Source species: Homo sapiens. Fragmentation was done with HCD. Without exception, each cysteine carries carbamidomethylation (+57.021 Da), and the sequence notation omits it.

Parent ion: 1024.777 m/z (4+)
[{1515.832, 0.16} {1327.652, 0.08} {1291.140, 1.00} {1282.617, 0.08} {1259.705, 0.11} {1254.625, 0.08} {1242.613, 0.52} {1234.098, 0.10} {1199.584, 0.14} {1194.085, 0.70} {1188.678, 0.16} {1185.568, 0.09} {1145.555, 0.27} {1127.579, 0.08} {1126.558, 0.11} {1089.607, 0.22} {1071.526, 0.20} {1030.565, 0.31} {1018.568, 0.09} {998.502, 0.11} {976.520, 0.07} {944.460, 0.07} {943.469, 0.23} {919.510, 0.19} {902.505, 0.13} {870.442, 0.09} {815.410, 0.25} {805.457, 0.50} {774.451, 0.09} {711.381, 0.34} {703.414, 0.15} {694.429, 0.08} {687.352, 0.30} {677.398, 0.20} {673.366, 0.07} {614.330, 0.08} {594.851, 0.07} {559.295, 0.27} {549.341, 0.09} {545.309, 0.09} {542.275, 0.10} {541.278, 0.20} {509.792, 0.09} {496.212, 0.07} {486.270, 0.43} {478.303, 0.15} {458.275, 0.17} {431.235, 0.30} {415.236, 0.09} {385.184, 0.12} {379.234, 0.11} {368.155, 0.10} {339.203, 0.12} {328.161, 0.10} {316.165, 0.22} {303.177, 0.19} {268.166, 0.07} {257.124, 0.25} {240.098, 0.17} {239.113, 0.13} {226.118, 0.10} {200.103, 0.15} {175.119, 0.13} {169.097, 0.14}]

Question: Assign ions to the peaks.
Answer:
mz,ion
175.12,y1 +R
303.18,y2 +Q
431.24,y3 +Q
559.30,y4 +Q
687.35,y5 +Q
815.41,y6 +Q
943.47,y7 +Q
1071.53,y8 +Q
1199.58,y9 +Q
1327.65,y10 +Q
1145.56,y18^2+
1194.09,y19^2+ +P
1242.61,y20^2+ +P
1291.14,y21^2+ +P
268.17,b3 +VAP
339.20,b4 +A
486.27,b5 +F
711.38,b7 +PQ
976.52,b10 +PPA
1089.61,b11 +L
1188.68,b12 +V
1259.71,b13 +A
1515.83,b15 +QQ
1185.57,y19-NH3^2+
1234.10,y20-NH3^2+
1282.62,y21-NH3^2+
458.28,a5
169.10,int AP
200.10,int AQ
226.12,int PQ
257.12,int QQ
316.17,int PAF
328.16,int AQQ
379.23,int PPAL
385.18,int QQQ
478.30,int PPALV
541.28,int PAFPQ
549.34,int PPALVA
614.33,int PPPPPQ

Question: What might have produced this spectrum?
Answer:
* VAPAFPQPPALVAQQPPPPPQQQQQQQQQQQQQQQR (high)

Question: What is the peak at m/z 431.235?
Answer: The peak at m/z 431.235 is assigned to y3, which represents the last 3 residues (QQR), charge 1+.

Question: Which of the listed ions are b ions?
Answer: b3, b4, b5, b7, b10, b11, b12, b13 and b15.

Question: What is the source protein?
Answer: CUGBP Elav-like family member 3 (CELF3, Q5SZQ8), residues 339 to 374.

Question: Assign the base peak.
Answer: Peak at m/z 1291.140, assigned y21^2+: the last 21 residues (PPPPPQQQQQQQQQQQQQQQR), charge 2+.